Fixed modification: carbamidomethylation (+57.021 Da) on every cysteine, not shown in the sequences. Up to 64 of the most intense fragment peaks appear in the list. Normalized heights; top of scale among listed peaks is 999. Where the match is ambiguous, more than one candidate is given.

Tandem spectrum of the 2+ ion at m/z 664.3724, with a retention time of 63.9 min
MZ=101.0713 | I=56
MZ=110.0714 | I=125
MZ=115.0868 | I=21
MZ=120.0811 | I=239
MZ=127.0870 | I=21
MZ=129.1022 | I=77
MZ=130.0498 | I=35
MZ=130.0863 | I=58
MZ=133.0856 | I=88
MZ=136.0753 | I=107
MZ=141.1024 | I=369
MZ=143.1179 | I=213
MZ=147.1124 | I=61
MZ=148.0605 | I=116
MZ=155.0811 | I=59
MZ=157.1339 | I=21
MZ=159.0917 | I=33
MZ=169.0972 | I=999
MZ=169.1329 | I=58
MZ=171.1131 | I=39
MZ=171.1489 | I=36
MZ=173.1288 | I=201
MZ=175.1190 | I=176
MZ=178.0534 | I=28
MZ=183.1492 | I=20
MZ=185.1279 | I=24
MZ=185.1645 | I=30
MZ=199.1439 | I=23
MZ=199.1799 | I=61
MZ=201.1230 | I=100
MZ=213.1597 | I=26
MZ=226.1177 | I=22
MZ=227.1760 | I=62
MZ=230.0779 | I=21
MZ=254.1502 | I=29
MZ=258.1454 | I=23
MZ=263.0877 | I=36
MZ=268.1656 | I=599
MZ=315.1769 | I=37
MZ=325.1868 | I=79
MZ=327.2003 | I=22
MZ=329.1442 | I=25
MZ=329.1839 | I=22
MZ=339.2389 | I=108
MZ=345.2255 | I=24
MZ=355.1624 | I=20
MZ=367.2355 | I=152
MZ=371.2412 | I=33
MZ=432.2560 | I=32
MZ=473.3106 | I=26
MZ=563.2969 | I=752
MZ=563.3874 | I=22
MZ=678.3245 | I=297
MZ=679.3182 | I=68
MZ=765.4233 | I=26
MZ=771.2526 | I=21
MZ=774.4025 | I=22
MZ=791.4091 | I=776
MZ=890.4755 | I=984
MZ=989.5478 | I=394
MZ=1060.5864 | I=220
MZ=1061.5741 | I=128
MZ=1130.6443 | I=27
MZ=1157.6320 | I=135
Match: GIPAVVIDMSGLR
Match probability: 99%
Other possibilities: none close
PTMs: none; Molecular formula: C58H102N16O17S; Calculated mass: 1326.7330 Da; Intensity explained: 72%; Bonds covered: 10 of 12; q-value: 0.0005; From protein: Plastin-2 (Lcp1, Q61233); Location: 314-326; Species: Mus musculus; Observed mass: 1326.730 Da; Order taken from the database: G1-I2, G11-L12
Peak identities:
mz,ion
175.1190,y1
345.2255,y3
432.2560,y4
563.2969,y5
678.3245,y6
791.4091,y7
890.4755,y8
989.5478,y9
1060.5864,y10
1157.6320,y11
171.1131,b2
268.1656,b3
143.1179,a2
141.1024,int. PA-CO
169.0972,int. PA
171.1489,int. VV-CO
185.1645,int. VI-CO
199.1439,int. VV
213.1597,int. VI
258.1454,int. SGL
367.2355,int. PAVV

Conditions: Derived from Mus musculus. Digestion: trypsin. Measurements were performed with Q Exactive HF as the instrument.